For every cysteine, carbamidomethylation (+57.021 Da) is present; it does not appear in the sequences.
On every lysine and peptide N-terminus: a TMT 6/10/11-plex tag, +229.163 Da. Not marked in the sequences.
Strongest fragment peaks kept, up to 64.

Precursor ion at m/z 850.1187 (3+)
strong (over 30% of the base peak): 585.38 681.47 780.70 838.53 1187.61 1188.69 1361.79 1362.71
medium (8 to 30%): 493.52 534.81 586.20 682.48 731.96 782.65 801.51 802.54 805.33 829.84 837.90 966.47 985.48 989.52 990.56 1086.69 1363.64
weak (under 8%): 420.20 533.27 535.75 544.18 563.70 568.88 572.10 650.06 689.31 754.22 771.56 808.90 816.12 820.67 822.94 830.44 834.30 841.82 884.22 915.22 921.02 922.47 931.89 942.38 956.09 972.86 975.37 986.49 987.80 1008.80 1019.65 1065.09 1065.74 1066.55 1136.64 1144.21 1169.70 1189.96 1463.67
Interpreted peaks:
420.20: y4
533.27: y5 +L
989.52: y9
1136.64: y10 +F
568.88: y10^2
1361.79: y12 +PQ
681.47: y12^2
731.96: y13^2 +T
782.65: y14^2 +T
801.51: b5
985.48: b7 +IA
493.52: b7^2
1086.69: b8 +T
780.70: b12^2
1008.80: b16^2
1065.09: b17^2 +L
1144.21: b19^2 +SA
1169.70: b9-H2O
771.56: b12-H2O^2
1187.61: b9 or b20^2
986.49: b7 iso1
990.56: y9 iso1
1362.71: y12 iso1
Likeliest peptide: GWVTQIATTPQFPDMILSASR (very likely)
Modified residues: only the fixed ones | Elemental formula: C112[13C]4H183N28[15N]O33S | Monoisotopic mass: 2547.3358 Da | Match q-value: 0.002 | Protein: Small ribosomal subunit protein RACK1 (RACK1, P63244) | Position in protein: 16-36 | Taxon: Homo sapiens | Precursor neutral mass: 2547.334 Da | Specificity: one end was not made by the enzyme

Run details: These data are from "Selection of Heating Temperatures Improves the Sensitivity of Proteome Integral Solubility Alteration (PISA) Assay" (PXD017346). The specimen is from Homo sapiens. Conditions of this sample: material: cell line lysate. Digest: trypsin. The instrument in this experiment was Orbitrap Fusion; ions were fragmented by CID. Fragment masses are of low resolution, good to about 0.5 m/z.